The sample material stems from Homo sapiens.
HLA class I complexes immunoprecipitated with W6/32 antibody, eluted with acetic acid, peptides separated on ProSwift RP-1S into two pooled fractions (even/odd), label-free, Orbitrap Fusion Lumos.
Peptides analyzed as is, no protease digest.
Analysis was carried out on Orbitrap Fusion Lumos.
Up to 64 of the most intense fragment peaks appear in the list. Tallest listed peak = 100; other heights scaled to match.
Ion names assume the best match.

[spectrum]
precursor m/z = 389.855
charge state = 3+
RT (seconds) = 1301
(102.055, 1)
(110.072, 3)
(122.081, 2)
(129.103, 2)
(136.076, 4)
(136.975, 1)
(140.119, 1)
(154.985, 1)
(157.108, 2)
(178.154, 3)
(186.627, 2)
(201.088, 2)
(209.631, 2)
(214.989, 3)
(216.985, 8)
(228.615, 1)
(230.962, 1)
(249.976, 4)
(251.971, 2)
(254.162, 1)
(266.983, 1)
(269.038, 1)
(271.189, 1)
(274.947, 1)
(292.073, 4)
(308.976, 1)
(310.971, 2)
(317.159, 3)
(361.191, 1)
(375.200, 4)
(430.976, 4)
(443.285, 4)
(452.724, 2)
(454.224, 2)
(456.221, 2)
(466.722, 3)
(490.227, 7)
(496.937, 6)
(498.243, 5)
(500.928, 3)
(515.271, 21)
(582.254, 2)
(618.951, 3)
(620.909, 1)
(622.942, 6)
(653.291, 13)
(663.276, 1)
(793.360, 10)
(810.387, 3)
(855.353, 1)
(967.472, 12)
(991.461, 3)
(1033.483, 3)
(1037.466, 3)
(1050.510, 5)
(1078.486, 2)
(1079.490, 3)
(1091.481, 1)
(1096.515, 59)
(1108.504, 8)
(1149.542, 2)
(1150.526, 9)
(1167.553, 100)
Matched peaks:
* 375.200 = y3
* 490.227 = y4
* 653.291 = y5
* 855.353 = y7
* 157.108 = b2²⁺
* 515.271 = b4
* 793.360 = b6
* 201.088 = y2-H2O
* 498.243 = b4-NH3
* 466.722 = b7-NH3²⁺
* 1167.553 = prec
* 102.055 = imm. E
* 136.076 = imm. Y
Proposed peptide: RRSDYDREA (99%)
PTMs: none
Theoretical neutral mass: 1166.5428 Da
Bond coverage: 4 of 8
Source protein: Reticulocalbin-2 (RCN2, Q14257)
Residues: 35-43
Taxon: Homo sapiens
Order taken from the database: S3-D4, R7-A9